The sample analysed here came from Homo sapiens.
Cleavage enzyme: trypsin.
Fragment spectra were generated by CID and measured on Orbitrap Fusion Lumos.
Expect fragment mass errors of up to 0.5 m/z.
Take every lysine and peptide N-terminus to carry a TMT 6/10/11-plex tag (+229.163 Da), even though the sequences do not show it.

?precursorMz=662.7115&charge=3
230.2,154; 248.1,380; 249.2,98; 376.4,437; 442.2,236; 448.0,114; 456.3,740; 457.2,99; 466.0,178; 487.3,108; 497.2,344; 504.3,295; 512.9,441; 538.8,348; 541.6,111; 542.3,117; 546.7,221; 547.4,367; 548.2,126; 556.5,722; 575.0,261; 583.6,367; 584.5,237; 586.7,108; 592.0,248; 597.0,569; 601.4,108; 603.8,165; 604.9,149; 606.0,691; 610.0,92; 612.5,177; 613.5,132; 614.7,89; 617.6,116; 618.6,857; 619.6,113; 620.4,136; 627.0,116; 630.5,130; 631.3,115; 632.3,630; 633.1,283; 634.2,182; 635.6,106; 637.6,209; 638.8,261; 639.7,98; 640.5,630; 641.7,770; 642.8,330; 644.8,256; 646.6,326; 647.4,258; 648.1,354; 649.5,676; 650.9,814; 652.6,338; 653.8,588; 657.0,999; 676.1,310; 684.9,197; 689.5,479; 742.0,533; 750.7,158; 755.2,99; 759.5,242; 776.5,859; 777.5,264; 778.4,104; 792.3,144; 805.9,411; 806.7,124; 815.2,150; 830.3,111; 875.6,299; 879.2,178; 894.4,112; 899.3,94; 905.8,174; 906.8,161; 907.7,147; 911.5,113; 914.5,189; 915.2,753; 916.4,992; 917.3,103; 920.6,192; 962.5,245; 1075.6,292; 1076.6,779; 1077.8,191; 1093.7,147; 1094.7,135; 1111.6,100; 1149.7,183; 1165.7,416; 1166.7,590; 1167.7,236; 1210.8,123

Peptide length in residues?
A total of 14 residues.

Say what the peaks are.
* 376.4 = y1
* 456.3 = b6++
* 487.3 = y2-NH3
* 504.3 = y2
* 512.9 = b7++
* 556.5 = b8++
* 601.4 = y3-NH3
* 606.0 = b9++
* 618.6 = y3
* 619.6 = y3 isotope
* 649.5 = b10++
* 657.0 = p-H2O+++
* 684.9 = b11++
* 689.5 = y4
* 742.0 = b12++
* 759.5 = y5-NH3
* 776.5 = y5
* 777.5 = y5 isotope
* 805.9 = b13++
* 875.6 = y6
* 911.5 = b6
* 962.5 = y7
* 1075.6 = y8
* 1111.6 = b8
* 1210.8 = b9

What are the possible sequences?
1) ARNPNELSVSANQK (confidence 99%)

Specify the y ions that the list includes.
y1, y2, y3, y4, y5, y6, y7 and y8.

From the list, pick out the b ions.
b6, b7, b8, b9, b10, b11, b12 and b13.

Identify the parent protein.
Dynamin-binding protein (DNMBP, Q6XZF7), residues 1526 to 1539.

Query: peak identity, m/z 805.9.
The ion at m/z 805.9 is b13++, corresponding to the first 13 residues (ARNPNELSVSANQ), charge 2+.